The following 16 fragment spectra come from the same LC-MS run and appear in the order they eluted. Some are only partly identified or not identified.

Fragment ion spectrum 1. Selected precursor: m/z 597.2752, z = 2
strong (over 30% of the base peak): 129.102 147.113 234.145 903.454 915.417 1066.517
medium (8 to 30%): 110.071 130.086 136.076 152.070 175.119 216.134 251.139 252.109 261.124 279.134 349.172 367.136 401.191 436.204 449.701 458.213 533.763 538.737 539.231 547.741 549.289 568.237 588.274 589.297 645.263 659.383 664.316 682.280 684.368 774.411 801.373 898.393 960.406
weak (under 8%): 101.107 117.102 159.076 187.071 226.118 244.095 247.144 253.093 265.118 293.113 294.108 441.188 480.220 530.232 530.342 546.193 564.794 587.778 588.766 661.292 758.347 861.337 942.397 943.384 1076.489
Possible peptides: no confident match
Precursor neutral mass: 1192.536 Da

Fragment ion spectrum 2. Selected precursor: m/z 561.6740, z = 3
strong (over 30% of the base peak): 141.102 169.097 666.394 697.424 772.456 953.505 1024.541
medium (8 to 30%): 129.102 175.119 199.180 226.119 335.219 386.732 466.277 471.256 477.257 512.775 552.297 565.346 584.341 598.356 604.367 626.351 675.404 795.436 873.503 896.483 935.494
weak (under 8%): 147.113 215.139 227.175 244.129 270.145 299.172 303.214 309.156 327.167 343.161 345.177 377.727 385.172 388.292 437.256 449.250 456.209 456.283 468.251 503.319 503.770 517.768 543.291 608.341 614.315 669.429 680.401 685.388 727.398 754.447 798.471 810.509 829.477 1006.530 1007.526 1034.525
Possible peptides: not identified
Precursor neutral mass: 1682.000 Da

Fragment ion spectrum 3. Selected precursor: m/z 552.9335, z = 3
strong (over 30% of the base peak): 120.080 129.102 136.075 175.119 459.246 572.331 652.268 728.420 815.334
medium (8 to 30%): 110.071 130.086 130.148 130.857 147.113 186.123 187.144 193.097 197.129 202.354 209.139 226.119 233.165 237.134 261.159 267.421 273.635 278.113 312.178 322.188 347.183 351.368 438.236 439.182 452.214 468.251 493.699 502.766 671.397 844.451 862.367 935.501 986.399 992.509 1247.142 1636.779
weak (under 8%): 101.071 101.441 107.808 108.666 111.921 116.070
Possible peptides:
1. HVQN(deam)GDYNGVLFHR, probability 95%
Calculated mass: 1655.7805 Da | Precursor neutral mass: 1655.779 Da
Interpreted peaks: 101.07 = immonium Q; 110.07 = immonium H; 120.08 = immonium F; 136.08 = immonium Y; 175.12 = y1; 209.14 = a2; 233.17 = LF-CO internal; 237.13 = b2; 261.16 = LF internal; 278.11 = YN internal; 312.18 = y2; 347.18 = b3-H2O; 459.25 = y3; 493.70 = b9^2+; 572.33 = y4; 652.27 = b6; 671.40 = y5; 728.42 = y6; 815.33 = b7; 986.40 = b9

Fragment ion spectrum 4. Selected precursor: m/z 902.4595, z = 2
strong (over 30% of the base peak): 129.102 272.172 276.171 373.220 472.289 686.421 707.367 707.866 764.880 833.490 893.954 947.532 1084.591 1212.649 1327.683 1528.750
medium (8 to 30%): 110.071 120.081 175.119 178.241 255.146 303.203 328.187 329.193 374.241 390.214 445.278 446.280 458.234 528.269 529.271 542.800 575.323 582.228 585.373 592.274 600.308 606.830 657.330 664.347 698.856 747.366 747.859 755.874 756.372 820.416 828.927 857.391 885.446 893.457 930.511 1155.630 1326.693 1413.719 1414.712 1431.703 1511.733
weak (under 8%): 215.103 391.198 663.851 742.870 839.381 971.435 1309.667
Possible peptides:
1. FKNSN(deam)GAHNFTIVTPR, probability 60%
2. FKN(deam)SNGAHNFTIVTPR, probability 35%
These differ only in where the modification sits.
Precursor neutral mass: 1802.904 Da
Interpreted peaks (top candidate): 110.07 = immonium H; 120.08 = immonium F; 175.12 = y1; 255.15 = y2-NH3; 272.17 = y2; 276.17 = b2; 373.22 = y3; 390.21 = b3; 472.29 = y4; 542.80 = y9^2+; 585.37 = y5; 592.27 = b5; 606.83 = y11^2+; 664.35 = y12^2+; 686.42 = y6; 698.86 = y13-H2O^2+; 755.87 = y14-H2O^2+; 756.37 = y14-NH3^2+; 764.88 = y14^2+; 820.42 = y15-NH3^2+; 828.93 = y15^2+; 833.49 = y7; 839.38 = b8-H2O; 857.39 = b8; 893.46 = precursor-H2O^2+; 893.95 = precursor-NH3^2+; 930.51 = y8-NH3; 947.53 = y8; 971.44 = b9; 1084.59 = y9; 1155.63 = y10; 1212.65 = y11; 1309.67 = y12-H2O; 1327.68 = y12; 1414.71 = y13; 1431.70 = b13; 1511.73 = y14-NH3; 1528.75 = y14

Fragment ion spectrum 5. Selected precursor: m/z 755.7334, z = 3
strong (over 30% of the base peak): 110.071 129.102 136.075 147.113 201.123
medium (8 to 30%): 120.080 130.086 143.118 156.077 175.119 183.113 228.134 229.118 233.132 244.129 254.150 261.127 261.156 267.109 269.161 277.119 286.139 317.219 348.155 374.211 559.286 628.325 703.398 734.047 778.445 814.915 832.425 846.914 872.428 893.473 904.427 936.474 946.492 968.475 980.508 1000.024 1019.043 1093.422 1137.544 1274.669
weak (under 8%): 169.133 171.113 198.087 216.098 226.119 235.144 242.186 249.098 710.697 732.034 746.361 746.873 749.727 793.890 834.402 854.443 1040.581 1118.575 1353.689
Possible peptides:
1. EVFEAVLKHEQH(ox)VTDLINK, probability 20%
2. EVFEAVLKH(ox)EQHVTDLINK, probability 15%
These differ only in where the modification sits.
Precursor neutral mass: 2264.178 Da
Interpreted peaks (top candidate): 110.07 = immonium H; 120.08 = immonium F; 129.10 = y1-H2O; 130.09 = y1-NH3; 147.11 = y1; 201.12 = a2; 229.12 = b2; 244.13 = y2-NH3; 261.16 = y2; 348.16 = FEA internal; 703.40 = y6; 749.73 = precursor-H2O^3+; 832.43 = b14^2+; 1019.04 = y17^2+

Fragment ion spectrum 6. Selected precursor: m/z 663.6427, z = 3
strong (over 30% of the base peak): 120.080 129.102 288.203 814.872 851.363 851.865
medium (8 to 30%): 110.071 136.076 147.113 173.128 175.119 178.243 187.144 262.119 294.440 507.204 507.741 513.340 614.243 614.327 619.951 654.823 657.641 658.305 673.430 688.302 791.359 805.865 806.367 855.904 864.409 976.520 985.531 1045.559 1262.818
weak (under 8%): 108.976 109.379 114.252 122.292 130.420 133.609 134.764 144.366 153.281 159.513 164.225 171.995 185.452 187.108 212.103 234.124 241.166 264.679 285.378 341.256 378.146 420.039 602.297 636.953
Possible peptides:
1. GGFVSQANVDSFKNPDIR plus a calcium ion in place of two protons (+37.947 Da), site not determined, probability 40%
Precursor neutral mass: 1987.906 Da
Interpreted peaks: 120.08 = immonium F; 175.12 = y1; 187.11 = VS internal; 212.10 = NP internal; 234.12 = a3; 262.12 = b3; 288.20 = y2; 614.33 = y5; 657.64 = precursor-H2O^3+; 688.30 = b13^2+; 805.87 = y14-H2O^2+; 806.37 = y14-H2O^2+ isotope; 814.87 = y14^2+; 851.36 = b16^2+; 851.87 = b16^2+ isotope; 864.41 = y15^2+; 976.52 = y8

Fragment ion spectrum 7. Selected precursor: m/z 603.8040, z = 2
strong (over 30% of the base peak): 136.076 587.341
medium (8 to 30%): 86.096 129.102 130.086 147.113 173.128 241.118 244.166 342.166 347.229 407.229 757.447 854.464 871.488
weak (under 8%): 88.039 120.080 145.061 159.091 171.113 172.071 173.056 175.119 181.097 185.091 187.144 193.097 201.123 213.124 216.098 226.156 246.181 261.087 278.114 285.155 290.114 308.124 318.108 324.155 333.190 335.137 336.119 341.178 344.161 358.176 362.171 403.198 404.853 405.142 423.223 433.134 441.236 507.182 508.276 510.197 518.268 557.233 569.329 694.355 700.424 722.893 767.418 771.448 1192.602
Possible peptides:
1. DGYNGLPE(me)TVK, probability 90%
Calculated mass: 1205.5928 Da | Precursor neutral mass: 1205.593 Da
Interpreted peaks: 86.10 = immonium L/I; 88.04 = a1; 129.10 = y1-H2O; 130.09 = y1-NH3; 136.08 = immonium Y; 145.06 = a2; 147.11 = y1; 171.11 = GL internal; 172.07 = NG internal; 173.06 = b2; 173.13 = TV-CO internal; 201.12 = TV internal; 213.12 = PE(me)-CO internal; 241.12 = PE(me) internal; 246.18 = y2; 278.11 = YN internal; 285.16 = NGL internal; 308.12 = a3; 318.11 = b3-H2O; 324.16 = PE(me)T-H2O internal; 335.14 = GYN internal; 336.12 = b3; 342.17 = PE(me)T internal; 347.23 = y3; 433.13 = b4-NH3; 441.24 = PE(me)TV internal; 507.18 = b5; 569.33 = y5-H2O; 587.34 = y5; 700.42 = y6; 757.45 = y7; 854.46 = y8-NH3; 871.49 = y8

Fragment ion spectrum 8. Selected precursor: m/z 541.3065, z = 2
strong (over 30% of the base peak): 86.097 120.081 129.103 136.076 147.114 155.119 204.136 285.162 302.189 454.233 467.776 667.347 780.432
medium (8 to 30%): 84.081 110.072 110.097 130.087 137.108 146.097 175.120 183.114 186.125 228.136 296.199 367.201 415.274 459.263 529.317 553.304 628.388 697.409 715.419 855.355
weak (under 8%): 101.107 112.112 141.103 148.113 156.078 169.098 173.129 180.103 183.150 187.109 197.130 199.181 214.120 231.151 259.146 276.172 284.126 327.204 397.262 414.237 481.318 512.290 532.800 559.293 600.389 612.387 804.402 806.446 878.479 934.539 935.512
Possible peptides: unknown
Precursor neutral mass: 1080.598 Da

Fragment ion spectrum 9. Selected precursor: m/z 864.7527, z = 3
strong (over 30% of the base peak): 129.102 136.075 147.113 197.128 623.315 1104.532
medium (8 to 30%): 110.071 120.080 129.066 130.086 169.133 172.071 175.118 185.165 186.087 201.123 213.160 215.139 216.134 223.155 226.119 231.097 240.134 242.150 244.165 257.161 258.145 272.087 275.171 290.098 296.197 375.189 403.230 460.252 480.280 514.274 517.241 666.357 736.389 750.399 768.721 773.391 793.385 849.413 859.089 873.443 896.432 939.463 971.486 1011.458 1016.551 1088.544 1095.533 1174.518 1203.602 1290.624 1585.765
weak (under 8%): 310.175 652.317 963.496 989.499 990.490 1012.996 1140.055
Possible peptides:
1. SSDIFSRPVDVSKYDC(cam)IYGGAQK, probability 99%
Calculated mass: 2591.2326 Da | Precursor neutral mass: 2591.236 Da
Interpreted peaks: 120.08 = immonium F; 129.07 = GA internal; 129.10 = y1-H2O; 130.09 = y1-NH3; 136.08 = immonium Y; 147.11 = y1; 169.13 = PV-CO internal; 186.09 = GGA internal; 197.13 = PV internal; 216.13 = SK internal; 257.16 = y2-H2O; 258.15 = y2-NH3; 272.09 = b3-H2O; 275.17 = y2; 290.10 = b3; 403.23 = y4; 460.25 = y5; 623.32 = y6; 793.39 = b7; 896.43 = y8; 971.49 = b9-H2O; 989.50 = b9; 1011.46 = y9; 1013.00 = y18-H2O^2+; 1104.53 = b10; 1174.52 = y10; 1203.60 = b11; 1290.62 = b12

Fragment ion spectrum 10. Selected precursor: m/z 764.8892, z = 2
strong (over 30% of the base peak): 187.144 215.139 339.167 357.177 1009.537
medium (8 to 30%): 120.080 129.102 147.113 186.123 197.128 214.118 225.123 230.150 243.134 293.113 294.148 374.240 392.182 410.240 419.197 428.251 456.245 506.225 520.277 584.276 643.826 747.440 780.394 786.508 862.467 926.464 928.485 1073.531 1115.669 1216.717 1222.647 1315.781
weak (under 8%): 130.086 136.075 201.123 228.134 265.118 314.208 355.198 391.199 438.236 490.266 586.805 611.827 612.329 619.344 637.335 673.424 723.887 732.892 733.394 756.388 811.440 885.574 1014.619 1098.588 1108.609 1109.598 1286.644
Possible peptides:
1. EINVFDKVFE(me)M(ox)K, probability 90%
Calculated mass: 1527.7643 Da | Precursor neutral mass: 1527.764 Da
Interpreted peaks: 120.08 = immonium F; 129.10 = y1-H2O; 130.09 = y1-NH3; 147.11 = y1; 186.12 = NV-CO internal; 214.12 = NV internal; 215.14 = a2; 225.12 = b2-H2O; 228.13 = IN internal; 230.15 = y2-CH4SO; 243.13 = b2; 294.15 = y2; 339.17 = b3-H2O; 357.18 = b3; 391.20 = FDK internal; 419.20 = y3-H2O; 428.25 = a4; 438.24 = b4-H2O; 456.25 = b4; 490.27 = VFDK internal; 520.28 = y4-CH4SO; 584.28 = y4; 586.81 = y9^2+; 611.83 = y10-CH4SO^2+; 612.33 = y10-CH4SO^2+ isotope; 619.34 = y5-CH4SO; 643.83 = y10^2+; 732.89 = precursor-CH4SO^2+; 733.39 = precursor-CH4SO^2+ isotope; 747.44 = y6-CH4SO; 811.44 = y6; 862.47 = y7-CH4SO; 926.46 = y7; 928.49 = b8-NH3; 1009.54 = y8-CH4SO; 1073.53 = y8; 1108.61 = y9-CH4SO; 1222.65 = y10-CH4SO; 1286.64 = y10

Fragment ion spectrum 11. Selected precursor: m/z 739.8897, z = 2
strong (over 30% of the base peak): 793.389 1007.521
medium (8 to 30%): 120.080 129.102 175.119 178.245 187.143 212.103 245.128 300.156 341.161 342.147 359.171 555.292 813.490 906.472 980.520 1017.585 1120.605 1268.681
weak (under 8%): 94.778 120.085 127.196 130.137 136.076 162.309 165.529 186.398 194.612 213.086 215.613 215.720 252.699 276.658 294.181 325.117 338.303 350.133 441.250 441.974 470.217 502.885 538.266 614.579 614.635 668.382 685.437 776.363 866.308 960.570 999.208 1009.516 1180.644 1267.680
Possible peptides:
1. NPFLTIP(ox)TSVM(ox)AR, probability 70%
Precursor neutral mass: 1477.765 Da
Interpreted peaks: 120.08 = immonium F; 175.12 = y1; 212.10 = b2; 245.13 = PF internal; 341.16 = b3-H2O; 342.15 = b3-NH3; 359.17 = b3; 555.29 = b5-H2O; 668.38 = b6-H2O; 776.36 = y7-NH3; 793.39 = y7; 906.47 = y8; 1007.52 = y9; 1120.61 = y10; 1267.68 = y11; 1268.68 = y11 isotope

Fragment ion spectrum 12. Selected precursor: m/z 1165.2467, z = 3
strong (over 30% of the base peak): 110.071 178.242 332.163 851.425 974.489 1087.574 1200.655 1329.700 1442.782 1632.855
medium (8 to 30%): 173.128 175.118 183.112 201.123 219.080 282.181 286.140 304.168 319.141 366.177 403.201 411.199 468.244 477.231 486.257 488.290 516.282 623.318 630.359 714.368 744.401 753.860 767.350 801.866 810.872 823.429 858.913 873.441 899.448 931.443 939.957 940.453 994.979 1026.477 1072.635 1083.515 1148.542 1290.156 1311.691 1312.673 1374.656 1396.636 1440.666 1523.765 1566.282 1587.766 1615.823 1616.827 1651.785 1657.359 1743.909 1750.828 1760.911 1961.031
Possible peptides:
1. VTVGEVEHPM(ox)TEAHSIQW(kyn)IELITENNEVLR, probability 85%
Calculated mass: 3492.7195 Da | Precursor neutral mass: 3492.718 Da
Interpreted peaks: 110.07 = immonium H; 173.13 = a2; 175.12 = y1; 183.11 = b2-H2O; 201.12 = b2; 282.18 = b3-H2O; 286.14 = VGE internal; 304.17 = W(kyn)I internal; 319.14 = QW(kyn) internal; 366.18 = VEH internal; 468.24 = b5-H2O; 486.26 = b5; 630.36 = y5; 714.37 = b7; 744.40 = y6; 767.35 = b14^2+; 801.87 = b15-H2O^2+; 810.87 = b15^2+; 823.43 = a8; 851.43 = b8; 873.44 = y7; 931.44 = b17^2+; 974.49 = y8; 1026.48 = b18^2+; 1087.57 = y9; 1200.66 = y10; 1311.69 = y11-H2O; 1312.67 = y11-NH3; 1329.70 = y11; 1396.64 = b13; 1442.78 = y12; 1615.82 = y13-NH3; 1616.83 = y13-NH3 isotope; 1632.86 = y13; 1651.79 = b29-NH3^2+; 1760.91 = y14; 1961.03 = y16

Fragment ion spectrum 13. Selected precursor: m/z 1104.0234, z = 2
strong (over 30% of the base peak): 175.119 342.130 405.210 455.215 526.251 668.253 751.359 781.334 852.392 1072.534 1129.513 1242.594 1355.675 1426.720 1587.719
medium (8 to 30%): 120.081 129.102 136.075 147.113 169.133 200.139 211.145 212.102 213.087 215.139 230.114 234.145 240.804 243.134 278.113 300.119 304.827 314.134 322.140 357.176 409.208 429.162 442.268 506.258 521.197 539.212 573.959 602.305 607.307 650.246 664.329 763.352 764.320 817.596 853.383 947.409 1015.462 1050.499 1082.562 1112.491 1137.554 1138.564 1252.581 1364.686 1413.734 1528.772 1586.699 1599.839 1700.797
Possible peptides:
1. (pyro)-EQSPDELALINYTSGTTGNSK, probability 70%
Precursor neutral mass: 2206.032 Da
Interpreted peaks: 129.10 = y1-H2O; 136.08 = immonium Y; 147.11 = y1; 212.10 = a2; 213.09 = PD internal; 215.14 = EL-CO internal; 234.15 = y2; 243.13 = EL internal; 278.11 = NY internal; 300.12 = SPD internal; 342.13 = PDE internal; 405.21 = y4; 429.16 = SPDE internal; 455.22 = PDEL internal; 506.26 = y5; 521.20 = b5-H2O; 526.25 = PDELA internal; 539.21 = b5; 607.31 = y6; 650.25 = b6-H2O; 664.33 = y7; 668.25 = b6; 751.36 = y8; 764.32 = b7-NH3; 781.33 = b7; 1015.46 = y10; 1112.49 = y11-NH3; 1129.51 = y11; 1242.59 = y12; 1355.68 = y13; 1426.72 = y14

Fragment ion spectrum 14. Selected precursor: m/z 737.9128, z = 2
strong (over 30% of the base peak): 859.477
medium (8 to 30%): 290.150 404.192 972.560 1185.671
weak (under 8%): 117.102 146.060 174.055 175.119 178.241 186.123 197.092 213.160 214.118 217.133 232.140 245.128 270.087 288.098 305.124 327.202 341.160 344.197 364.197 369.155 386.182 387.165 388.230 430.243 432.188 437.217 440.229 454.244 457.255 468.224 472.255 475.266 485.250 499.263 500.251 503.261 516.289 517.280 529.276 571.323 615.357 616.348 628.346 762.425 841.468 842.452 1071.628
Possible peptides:
1. VW(kyn)NVIPFVGAGVGR, probability 90%
Calculated mass: 1473.8092 Da | Precursor neutral mass: 1473.811 Da
Interpreted peaks: 175.12 = y1; 186.12 = NV-CO internal; 213.16 = VI internal; 214.12 = NV internal; 217.13 = PF-CO internal; 232.14 = y2; 245.13 = PF internal; 290.15 = b2; 305.12 = W(kyn)N internal; 327.20 = NVI internal; 344.20 = PFV internal; 386.18 = b3-H2O; 387.17 = b3-NH3; 388.23 = y4; 404.19 = b3; 430.24 = y9^2+; 472.26 = PFVGA internal; 475.27 = a4; 485.25 = b4-H2O; 499.26 = y6-NH3; 503.26 = b4; 516.29 = y6; 517.28 = W(kyn)NVI internal; 529.28 = PFVGAG internal; 615.36 = y7; 616.35 = b5; 762.43 = y8; 842.45 = b7-H2O; 859.48 = y9; 972.56 = y10; 1071.63 = y11; 1185.67 = y12

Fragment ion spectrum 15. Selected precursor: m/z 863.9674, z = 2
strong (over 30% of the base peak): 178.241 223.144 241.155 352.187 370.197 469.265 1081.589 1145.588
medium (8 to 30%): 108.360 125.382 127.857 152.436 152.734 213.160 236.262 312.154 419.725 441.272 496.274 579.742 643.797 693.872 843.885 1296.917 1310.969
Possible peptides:
1. (+26)-ITEVIPVDLAVEQM(ox)K, probability 35%
Precursor neutral mass: 1725.920 Da
Interpreted peaks: 213.16 = a2; 223.14 = b2-H2O; 241.16 = b2; 312.15 = PVD internal; 352.19 = b3-H2O; 370.20 = b3; 441.27 = a4; 469.27 = b4; 496.27 = PVDLA internal; 1081.59 = y10-CH4SO; 1145.59 = y10

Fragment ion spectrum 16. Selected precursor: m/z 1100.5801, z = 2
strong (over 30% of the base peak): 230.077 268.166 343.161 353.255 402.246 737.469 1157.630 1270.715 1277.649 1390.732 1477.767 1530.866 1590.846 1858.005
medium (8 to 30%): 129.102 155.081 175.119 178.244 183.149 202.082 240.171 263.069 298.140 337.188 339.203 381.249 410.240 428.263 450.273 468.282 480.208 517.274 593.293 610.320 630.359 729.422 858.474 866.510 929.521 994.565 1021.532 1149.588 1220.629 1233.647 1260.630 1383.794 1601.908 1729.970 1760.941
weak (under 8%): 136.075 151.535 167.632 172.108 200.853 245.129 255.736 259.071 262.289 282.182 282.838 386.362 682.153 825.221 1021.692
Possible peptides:
1. NDLPGLLSLGAQYEVLDNLR, probability 99%
Calculated mass: 2199.1535 Da | Precursor neutral mass: 2199.146 Da
Interpreted peaks: 136.08 = immonium Y; 155.08 = PG internal; 175.12 = y1; 202.08 = a2; 230.08 = b2; 268.17 = LPG internal; 343.16 = b3; 381.25 = LPGL internal; 402.25 = y3; 468.28 = PGLLS internal; 480.21 = b5-NH3; 517.27 = y4; 593.29 = b6-NH3; 610.32 = b6; 630.36 = y5; 729.42 = y6; 858.47 = y7; 1021.53 = y8; 1149.59 = y9; 1220.63 = y10; 1260.63 = y11-NH3; 1277.65 = y11; 1390.73 = y12; 1477.77 = y13; 1590.85 = y14; 1760.94 = y16; 1858.01 = y17

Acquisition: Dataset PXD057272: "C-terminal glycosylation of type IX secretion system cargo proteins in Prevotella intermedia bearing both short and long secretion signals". Sampled organism(s): Prevotella intermedia ATCC 25611 = DSM 20706. Conditions of this sample: strain: ATCC 25611; medium: brain-heart infusion and tryptic soy broth with hemin, vitamin K and cysteine; time: 24 h growth. Cleaved with trypsin. Mass spectrometer: Orbitrap Fusion Lumos.